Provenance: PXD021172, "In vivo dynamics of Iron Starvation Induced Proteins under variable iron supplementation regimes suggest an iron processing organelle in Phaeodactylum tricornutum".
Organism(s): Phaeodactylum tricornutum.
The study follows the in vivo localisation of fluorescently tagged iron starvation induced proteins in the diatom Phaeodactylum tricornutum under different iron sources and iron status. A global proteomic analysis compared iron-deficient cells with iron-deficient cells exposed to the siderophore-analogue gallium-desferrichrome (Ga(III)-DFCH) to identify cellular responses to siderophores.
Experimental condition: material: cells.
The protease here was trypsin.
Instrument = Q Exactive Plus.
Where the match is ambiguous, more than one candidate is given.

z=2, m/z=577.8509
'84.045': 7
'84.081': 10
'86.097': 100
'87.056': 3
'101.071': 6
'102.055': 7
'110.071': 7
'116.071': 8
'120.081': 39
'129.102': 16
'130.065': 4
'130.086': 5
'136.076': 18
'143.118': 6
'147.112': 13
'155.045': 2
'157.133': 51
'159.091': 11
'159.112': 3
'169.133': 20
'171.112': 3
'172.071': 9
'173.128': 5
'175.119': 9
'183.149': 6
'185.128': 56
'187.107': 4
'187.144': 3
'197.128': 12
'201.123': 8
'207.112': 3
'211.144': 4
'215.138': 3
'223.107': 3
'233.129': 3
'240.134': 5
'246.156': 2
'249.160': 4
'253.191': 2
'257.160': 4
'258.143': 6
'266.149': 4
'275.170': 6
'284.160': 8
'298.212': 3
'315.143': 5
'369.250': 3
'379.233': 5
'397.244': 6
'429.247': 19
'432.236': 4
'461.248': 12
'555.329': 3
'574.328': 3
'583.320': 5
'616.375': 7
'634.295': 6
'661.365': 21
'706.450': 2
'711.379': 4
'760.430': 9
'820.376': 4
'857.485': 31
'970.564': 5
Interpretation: AILPVSLWQK
Probability: 99%
Other candidates: none
Modifications: none; Calculated mass: 1153.6859 Da; Error: +1.1 ppm; Backbone bonds with an ion: 8 of 9; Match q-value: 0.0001; Source protein: Transmembrane protein (PTTT1_LOCUS23403, A0A8J9X425); Protein positions: 320-329; Protein's organism: Phaeodactylum tricornutum; Measured neutral mass: 1153.687 Da; Order taken from the database: A1-I2
Assignments:
- 84.045: imm(Q-NH3)
- 84.081: imm(K-NH3)
- 86.097: imm(L/I)
- 101.071: imm(Q)
- 129.102: y1-H2O
- 130.086: y1-NH3
- 147.112: y1
- 157.133: a2
- 159.091: imm(W)
- 159.112: internal-VS-CO
- 169.133: internal-PV-CO
- 173.128: internal-SL-CO
- 183.149: internal-LP-CO
- 185.128: b2
- 187.107: internal-VS
- 197.128: internal-PV
- 201.123: internal-SL
- 211.144: internal-LP
- 257.160: y2-H2O
- 258.143: y2-NH3
- 266.149: internal-PVS-H2O
- 275.170: y2
- 284.160: internal-PVS
- 298.212: b3
- 315.143: internal-WQ
- 397.244: internal-LPVS
- 429.247: y7 2+
- 461.248: y3
- 574.328: y4
- 583.320: internal-PVSLW
- 661.365: y5
- 711.379: internal-PVSLWQ
- 760.430: y6
- 857.485: y7
- 970.564: y8